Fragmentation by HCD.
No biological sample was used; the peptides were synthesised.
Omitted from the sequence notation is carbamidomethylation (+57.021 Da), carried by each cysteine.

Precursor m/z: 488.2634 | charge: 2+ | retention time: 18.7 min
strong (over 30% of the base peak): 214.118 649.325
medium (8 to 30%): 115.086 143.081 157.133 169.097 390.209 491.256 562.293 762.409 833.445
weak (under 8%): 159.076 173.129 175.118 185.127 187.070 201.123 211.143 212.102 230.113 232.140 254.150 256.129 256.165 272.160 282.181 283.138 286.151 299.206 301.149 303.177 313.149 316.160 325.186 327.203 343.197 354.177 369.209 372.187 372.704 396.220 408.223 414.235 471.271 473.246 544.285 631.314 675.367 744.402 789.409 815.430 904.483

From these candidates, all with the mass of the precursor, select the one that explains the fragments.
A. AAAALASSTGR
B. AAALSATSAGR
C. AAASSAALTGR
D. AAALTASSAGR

The answer is B.

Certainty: 99%
Fragment annotation:
y1 +R 175.12
y2 +G 232.14
y3 +A 303.18
y4 +S 390.21
y5 +T 491.26
y6 +A 562.29
y7 +S 649.33
y8 +L 762.41
y9 +A 833.45
y10 +A 904.48
b2 +AA 143.08
b3 +A 214.12
b4 +L 327.20
b5 +S 414.24
y3-NH3 286.15
y5-H2O 473.25
y6-H2O 544.29
y7-H2O 631.31
y7-H2O++ 316.16
y8-H2O++ 372.70
y9-H2O 815.43
y9-H2O++ 408.22
b5-H2O 396.22
a2 115.09
a4 299.21
int. AL-CO 157.13
int. SA 159.08
int. LS-CO 173.13
int. AL 185.13
int. LS 201.12
int. ALS-H2O 254.15
int. AAL 256.17
int. ALS 272.16
int. AALS 343.20